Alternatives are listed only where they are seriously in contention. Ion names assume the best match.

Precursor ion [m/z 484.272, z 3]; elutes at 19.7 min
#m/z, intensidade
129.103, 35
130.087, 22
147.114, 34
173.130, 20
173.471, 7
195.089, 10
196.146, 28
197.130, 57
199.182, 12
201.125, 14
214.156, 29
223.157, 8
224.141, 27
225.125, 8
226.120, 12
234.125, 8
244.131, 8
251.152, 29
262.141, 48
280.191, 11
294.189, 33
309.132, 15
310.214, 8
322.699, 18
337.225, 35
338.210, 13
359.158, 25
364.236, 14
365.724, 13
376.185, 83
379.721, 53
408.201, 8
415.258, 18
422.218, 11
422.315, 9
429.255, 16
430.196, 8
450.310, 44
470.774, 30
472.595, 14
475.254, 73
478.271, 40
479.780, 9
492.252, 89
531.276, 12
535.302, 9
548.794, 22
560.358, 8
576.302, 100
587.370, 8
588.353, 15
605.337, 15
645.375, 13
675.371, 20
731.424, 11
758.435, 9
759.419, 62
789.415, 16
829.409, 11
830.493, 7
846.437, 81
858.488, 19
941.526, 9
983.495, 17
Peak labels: 147.114 is y1 | 262.141 is y2 | 376.185 is y3 | 475.254 is y4 | 576.302 is y5 | 675.371 is y6 | 789.415 is y7 | 846.437 is y8 | 983.495 is y9 | 492.252 is y9^2 | 548.794 is y10^2 | 605.337 is y11^2 | 129.103 is y1-H2O | 130.087 is y1-NH3 | 244.131 is y2-H2O | 359.158 is y3-NH3 | 829.409 is y8-NH3 | 224.141 is b2-H2O | 225.125 is b2-NH3 | 337.225 is b3-H2O | 338.210 is b3-NH3 | 450.310 is b4-H2O | 587.370 is b5-H2O | 588.353 is b5-NH3 | 294.189 is b5-H2O^2 | 645.375 is b6-NH3 | 322.699 is b6-H2O^2 | 758.435 is b7-H2O | 759.419 is b7-NH3 | 379.721 is b7-H2O^2 | 858.488 is b8-NH3 | 429.255 is b8-H2O^2 | 479.780 is b9-H2O^2 | 214.156 is a2 | 478.271 is p-H2O^3 | 173.130 is internal VT-CO | 195.089 is internal HG | 201.125 is internal VT | 223.157 is internal LH-CO | 251.152 is internal LH | 309.132 is internal HGN | 364.236 is internal ILH | 408.201 is internal HGNV | 422.218 is internal LHGN | 430.196 is internal TVND
Sequence: QLILHGNVTVNDK
Match probability: 99%
Calculated mass: 1449.7940 Da; Bonds covered: 11 of 12; Protein match: Small ribosomal subunit protein uS4 (rpsD, A0A2C9CID0); Measured neutral mass: 1449.794 Da

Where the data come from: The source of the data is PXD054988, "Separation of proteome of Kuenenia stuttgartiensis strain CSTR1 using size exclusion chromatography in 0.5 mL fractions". Source organism: Candidatus Kuenenia stuttgartensis. The sample: run type: fraction series; strain: CSTR1; material: cell extract; extract: size exclusion fraction F4 (0.5 mL); fraction: F4. Proteins were subjected to digestion with trypsin. Acquisition details: instrument Orbitrap Fusion, fragmentation HCD.